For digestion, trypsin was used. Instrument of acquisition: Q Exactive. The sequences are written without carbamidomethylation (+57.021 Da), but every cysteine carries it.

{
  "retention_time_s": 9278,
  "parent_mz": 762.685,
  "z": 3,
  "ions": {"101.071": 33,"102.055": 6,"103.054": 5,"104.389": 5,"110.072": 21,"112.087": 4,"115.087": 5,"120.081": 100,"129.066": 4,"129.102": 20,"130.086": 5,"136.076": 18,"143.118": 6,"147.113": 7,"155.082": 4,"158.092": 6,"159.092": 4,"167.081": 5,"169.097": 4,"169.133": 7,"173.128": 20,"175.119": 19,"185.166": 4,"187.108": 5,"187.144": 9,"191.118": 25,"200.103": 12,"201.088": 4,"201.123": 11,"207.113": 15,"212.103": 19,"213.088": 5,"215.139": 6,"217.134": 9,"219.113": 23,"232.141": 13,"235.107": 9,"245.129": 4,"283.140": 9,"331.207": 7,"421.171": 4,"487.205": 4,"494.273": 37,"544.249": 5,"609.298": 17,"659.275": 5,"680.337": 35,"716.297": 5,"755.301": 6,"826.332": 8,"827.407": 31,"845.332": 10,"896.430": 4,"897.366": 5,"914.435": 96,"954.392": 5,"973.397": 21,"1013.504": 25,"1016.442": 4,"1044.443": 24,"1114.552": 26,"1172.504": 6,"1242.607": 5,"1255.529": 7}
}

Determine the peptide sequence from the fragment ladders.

The precursor has m/z 762.685 and charge 3+, which gives a neutral mass of 2285.033 Da.

Reading the y ions from the C-terminus, with water plus a proton (19.018) as the start:
y1 175.119: +156.101 = R
y2 232.141: +57.022 = G
y3 331.207: +99.066 = V
y4 494.273: +163.066 = Y
y5 609.298: +115.025 = D
y6 680.337: +71.039 = A
y7 827.407: +147.070 = F
y8 914.435: +87.028 = S
y9 1013.504: +99.069 = V
y10 1114.552: +101.048 = T
y11 1242.607: +128.055 = Q
Gap between the last y ion and the whole peptide (MH+): 1043.43 = unidentified residues

In the b series, reading runs from the N-terminus and begins at a proton (1.007):
b2 219.113: +218.106 = a gap (could be A + F, in either order)
b 544.249: +325.136 = unidentified residues
b 659.275: +115.026 = D
b 716.297: +57.022 = G
b 845.332: +129.035 = E
b 973.397: +128.065 = Q
b 1044.443: +71.046 = A
b 1172.504: +128.061 = Q

Reading, N- to C-terminus: <gap 218.106><gap 325.136>DGEQAQTVSFADYVGR (unresolved stretches are given as masses).

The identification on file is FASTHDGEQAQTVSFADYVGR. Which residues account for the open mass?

- FA: calculated 218.106, observed 218.106
- STH: calculated 325.139, observed 325.136
Whole peptide: calculated 2285.035 Da, measured 2285.033.

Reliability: 99%
Marked peaks: 175.119 y1, 232.141 y2, 331.207 y3, 494.273 y4, 609.298 y5, 680.337 y6, 827.407 y7, 914.435 y8, 1013.504 y9, 1114.552 y10, 1242.607 y11, 219.113 b2, 544.249 b5, 659.275 b6, 716.297 b7, 845.332 b8, 973.397 b9, 487.205 b9++, 1044.443 b10, 1172.504 b11, 158.092 y1-NH3, 896.430 y8-H2O, 1255.529 b12-H2O, 191.118 a2, 1016.442 a10, 169.097 internal VS-H2O, 173.128 internal TV-CO, 187.108 internal VS, 200.103 internal QA, 201.123 internal TV, 207.113 internal SF-CO, 235.107 internal SF, 421.171 internal SFAD, 101.071 Q immonium, 102.055 E immonium, 110.072 H immonium, 112.087 R-NH3 immonium, 120.081 F immonium, 136.076 Y immonium